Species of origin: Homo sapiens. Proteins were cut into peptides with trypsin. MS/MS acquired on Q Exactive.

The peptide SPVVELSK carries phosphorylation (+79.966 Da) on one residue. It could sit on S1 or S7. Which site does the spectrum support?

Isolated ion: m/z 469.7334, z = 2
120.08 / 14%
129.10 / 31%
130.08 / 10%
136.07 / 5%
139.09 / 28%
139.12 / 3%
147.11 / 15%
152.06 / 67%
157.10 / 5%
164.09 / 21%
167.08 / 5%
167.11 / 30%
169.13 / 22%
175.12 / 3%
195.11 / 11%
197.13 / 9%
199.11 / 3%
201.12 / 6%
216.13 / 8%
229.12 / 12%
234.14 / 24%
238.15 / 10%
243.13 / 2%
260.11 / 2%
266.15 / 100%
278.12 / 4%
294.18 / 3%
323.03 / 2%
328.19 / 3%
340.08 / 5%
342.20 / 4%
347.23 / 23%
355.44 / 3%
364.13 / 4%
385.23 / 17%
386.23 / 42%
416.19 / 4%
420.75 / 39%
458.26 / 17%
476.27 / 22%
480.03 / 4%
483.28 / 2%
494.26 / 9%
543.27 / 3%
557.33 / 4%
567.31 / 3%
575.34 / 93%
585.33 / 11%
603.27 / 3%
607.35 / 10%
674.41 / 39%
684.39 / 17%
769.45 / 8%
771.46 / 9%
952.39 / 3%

S[Phospho]PVVELSK, with S1 as the site. When tested against y7²⁺ at 386.23, y5 at 575.34 and y6 at 674.41, the placement at S1 holds and the placement at S7 does not.

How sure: 0.99
Fragment matches: [(147.11, "y1"), (234.14, "y2"), (347.23, "y3"), (476.27, "y4"), (575.34, "y5"), (674.41, "y6"), (771.46, "y7"), (386.23, "y7²⁺"), (364.13, "b3"), (129.10, "y1-H2O"), (130.08, "y1-NH3"), (216.13, "y2-H2O"), (458.26, "y4-H2O"), (557.33, "y5-H2O"), (266.15, "b3-H3PO4"), (494.26, "b5-H3PO4"), (607.35, "b6-H3PO4"), (420.75, "prec-H3PO4²⁺"), (169.13, "internal-PV-CO"), (197.13, "internal-PV"), (201.12, "internal-LS"), (229.12, "internal-VE"), (243.13, "internal-EL"), (328.19, "internal-VVE"), (342.20, "internal-VEL")]